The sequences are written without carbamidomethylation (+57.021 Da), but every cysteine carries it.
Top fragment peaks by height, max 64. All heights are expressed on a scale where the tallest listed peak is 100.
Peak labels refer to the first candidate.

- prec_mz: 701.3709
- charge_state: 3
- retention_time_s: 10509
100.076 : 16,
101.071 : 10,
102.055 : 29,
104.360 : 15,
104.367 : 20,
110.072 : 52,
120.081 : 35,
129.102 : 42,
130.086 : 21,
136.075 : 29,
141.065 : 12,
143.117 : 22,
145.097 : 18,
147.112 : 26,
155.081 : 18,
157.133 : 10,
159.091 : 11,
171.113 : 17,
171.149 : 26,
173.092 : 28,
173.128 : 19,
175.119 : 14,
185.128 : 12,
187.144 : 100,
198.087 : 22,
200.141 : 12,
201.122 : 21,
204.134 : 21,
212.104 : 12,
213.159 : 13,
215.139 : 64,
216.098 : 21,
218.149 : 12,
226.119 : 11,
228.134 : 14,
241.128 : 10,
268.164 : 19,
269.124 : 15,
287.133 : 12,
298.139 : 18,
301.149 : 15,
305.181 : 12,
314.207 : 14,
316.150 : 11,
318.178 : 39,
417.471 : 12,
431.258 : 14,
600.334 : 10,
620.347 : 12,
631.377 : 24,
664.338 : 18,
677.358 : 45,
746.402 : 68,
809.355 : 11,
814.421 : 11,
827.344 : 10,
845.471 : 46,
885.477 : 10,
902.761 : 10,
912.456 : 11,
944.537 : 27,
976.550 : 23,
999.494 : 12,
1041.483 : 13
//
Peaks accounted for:
147.112: y1 +K
204.134: y2 +G
318.178: y3 +N
431.258: y4 +L
631.377: y6 +TV
746.402: y7 +N[+0.9840]
845.471: y8 +V
944.537: y9 +V
215.139: b2 +TI
314.207: b3 +V
600.334: b6 +TNA
129.102: y1-H2O
130.086: y1-NH3
301.149: y3-NH3
1041.483: b11-H2O
187.144: a2
269.124: internal TNA-H2O
287.133: internal TNA
298.139: internal VN[+0.9840]T-H2O
316.150: internal VN[+0.9840]T
102.055: imm(E)
Candidate: TIVTNAGDEASVVVN[+0.9840]TVLNGK
Match probability: 99%
Other possibilities: none
Mods: deamidation on N15
Intensity explained: 46%
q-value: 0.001
From protein: Chaperonin GroEL (groEL, Q7WNS4)
Measured neutral mass: 2101.091 Da

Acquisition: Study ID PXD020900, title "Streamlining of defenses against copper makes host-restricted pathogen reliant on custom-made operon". The sample was obtained from Bordetella bronchiseptica. Experimental condition: material: cells; medium: Stainer-Scholte medium. Proteolysis was carried out with trypsin. Data were collected on Q Exactive.